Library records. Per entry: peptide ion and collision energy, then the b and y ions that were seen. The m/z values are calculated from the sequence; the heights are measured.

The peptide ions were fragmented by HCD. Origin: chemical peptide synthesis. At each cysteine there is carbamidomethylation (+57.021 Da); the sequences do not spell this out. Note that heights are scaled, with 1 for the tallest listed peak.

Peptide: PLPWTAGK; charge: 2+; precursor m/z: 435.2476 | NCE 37
m/z=147.113, I=0.170 y1
m/z=204.134, I=0.520 y2
m/z=211.144, I=0.310 b2
m/z=275.171, I=0.530 y3
m/z=330.179, I=0.280 y6 2+
m/z=376.219, I=1.000 y4
m/z=562.298, I=0.440 y5
m/z=659.351, I=0.650 y6
m/z=772.435, I=0.030 y7

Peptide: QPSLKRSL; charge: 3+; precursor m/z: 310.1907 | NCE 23
m/z=219.134, I=0.033 y2
m/z=252.169, I=0.167 y4 2+
m/z=308.711, I=0.333 y5 2+
m/z=352.227, I=0.967 y6 2+
m/z=375.235, I=0.300 y3
m/z=399.235, I=1.000 b7 2+
m/z=400.753, I=0.500 y7 2+
m/z=503.330, I=0.467 y4
m/z=616.414, I=0.067 y5
m/z=703.446, I=0.133 y6

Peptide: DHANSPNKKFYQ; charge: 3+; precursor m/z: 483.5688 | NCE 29
m/z=147.076, I=1.000 y1
m/z=253.093, I=0.880 b2
m/z=310.140, I=0.180 y2
m/z=324.130, I=0.180 b3
m/z=438.173, I=0.160 b4
m/z=457.208, I=0.070 y3
m/z=462.751, I=0.210 y7 2+
m/z=496.749, I=0.090 b9 2+
m/z=506.267, I=0.130 y8 2+
m/z=525.205, I=0.340 b5
m/z=563.288, I=0.080 y9 2+
m/z=570.283, I=0.150 b10 2+
m/z=585.303, I=0.170 y4
m/z=598.807, I=0.660 y10 2+
m/z=651.815, I=0.240 b11 2+
m/z=713.398, I=0.090 y5
m/z=736.301, I=0.040 b7
m/z=827.441, I=0.080 y6
m/z=864.396, I=0.060 b8
m/z=924.494, I=0.040 y7

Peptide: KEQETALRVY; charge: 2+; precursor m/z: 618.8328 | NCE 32
m/z=182.081, I=0.060 y1
m/z=258.145, I=0.130 b2
m/z=281.150, I=0.050 y2
m/z=386.203, I=0.080 b3
m/z=437.251, I=0.140 y3
m/z=478.762, I=0.290 b8 2+
m/z=515.246, I=0.050 b4
m/z=528.296, I=0.100 b9 2+
m/z=550.335, I=0.180 y4
m/z=616.294, I=0.020 b5
m/z=621.372, I=0.300 y5
m/z=687.331, I=0.050 b6
m/z=722.420, I=0.590 y6
m/z=800.415, I=0.030 b7
m/z=851.462, I=0.520 y7
m/z=956.516, I=0.010 b8
m/z=979.521, I=1.000 y8
m/z=1108.563, I=0.790 y9

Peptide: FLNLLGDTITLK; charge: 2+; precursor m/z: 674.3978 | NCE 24
m/z=147.113, I=0.050 y1
m/z=260.197, I=0.040 y2
m/z=261.160, I=0.240 b2
m/z=361.245, I=0.090 y3
m/z=375.203, I=0.400 b3
m/z=474.329, I=0.020 y4
m/z=488.287, I=0.290 b4
m/z=544.322, I=0.060 y10 2+
m/z=575.376, I=0.050 y5
m/z=600.864, I=0.020 y11 2+
m/z=601.371, I=0.200 b5
m/z=658.392, I=0.010 b6
m/z=690.403, I=0.070 y6
m/z=747.425, I=1.000 y7
m/z=860.509, I=0.640 y8
m/z=973.593, I=0.180 y9
m/z=1087.636, I=0.440 y10